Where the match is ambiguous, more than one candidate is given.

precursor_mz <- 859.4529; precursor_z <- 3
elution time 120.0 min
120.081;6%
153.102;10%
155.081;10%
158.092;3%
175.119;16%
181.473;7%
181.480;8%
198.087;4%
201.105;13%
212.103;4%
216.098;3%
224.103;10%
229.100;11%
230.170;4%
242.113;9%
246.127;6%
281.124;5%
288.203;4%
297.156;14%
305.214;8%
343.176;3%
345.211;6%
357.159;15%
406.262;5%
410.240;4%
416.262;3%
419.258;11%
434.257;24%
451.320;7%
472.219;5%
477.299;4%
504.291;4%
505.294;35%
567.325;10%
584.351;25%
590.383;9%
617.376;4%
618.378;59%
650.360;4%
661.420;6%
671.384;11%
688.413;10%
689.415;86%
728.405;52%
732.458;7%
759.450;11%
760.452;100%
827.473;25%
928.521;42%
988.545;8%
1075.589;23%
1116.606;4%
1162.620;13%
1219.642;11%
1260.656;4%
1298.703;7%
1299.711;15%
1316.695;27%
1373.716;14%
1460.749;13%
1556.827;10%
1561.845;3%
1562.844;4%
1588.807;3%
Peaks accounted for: 175.119 -> y1 +R; 288.203 -> y2 +L; 416.262 -> y3 +Q; 584.351 -> y5 +PA; 671.384 -> y6 +S; 728.405 -> y7 +G; 827.473 -> y8 +V; 928.521 -> y9 +T; 1075.589 -> y10 +F; 1162.620 -> y11 +S; 1219.642 -> y12 +G; 1316.695 -> y13 +P; 1373.716 -> y14 +G; 1460.749 -> y15 +S; 1588.807 -> y16 +Q; 434.257 -> b1 +(+304.21)-E; 505.294 -> b2 +A; 618.378 -> b3 +L; 689.415 -> b4 +A; 760.452 -> b5 +A; 988.545 -> b7 +PM; 1116.606 -> b8 +Q; 1260.656 -> b10 +SG; 158.092 -> y1-NH3; 567.325 -> y5-NH3; 406.262 -> a1; 477.299 -> a2; 590.383 -> a3; 661.420 -> a4; 732.458 -> a5; 155.081 -> internal-GP; 198.087 -> internal-QS-H2O; 201.105 -> internal-PM-CO; 212.103 -> internal-GPG; 216.098 -> internal-QS; 224.103 -> internal-SGP-H2O; 229.100 -> internal-PM; 242.113 -> internal-SGP; 297.156 -> internal-PAQ; 357.159 -> internal-PMQ; 410.240 -> internal-PAQL; 120.081 -> immonium F; 305.214 -> cleaved tag
ID: (+304.21)-EALAAPMQSGPGSFTVGSPAQLR (near certain, 99%)
Mods: a TMTpro tag on the N-terminus; Chemical formula: C106[13C]7H183N29[15N]2O35S; Monoisotopic mass: 2575.3389 Da; Mass error: -0.8 ppm; Intensity explained: 84%; Backbone bonds with an ion: 20 of 22; Protein match: Serine/threonine-protein kinase WNK2 (Wnk2, Q3UH66); Measured neutral mass: 2575.337 Da; Order not fixed by the main ion series: P6-M7, P19-A20

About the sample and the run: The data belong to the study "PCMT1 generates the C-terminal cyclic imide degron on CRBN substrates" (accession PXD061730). Species in the dataset: Homo sapiens and Mus musculus. Conditions of this sample: run type: fraction series; material: hippocampus; tmt channels: wild type and Crbn knockout mice (4 each); fraction: 14. The peptides result from digestion with trypsin. Acquisition details: instrument Orbitrap Eclipse, fragmentation HCD.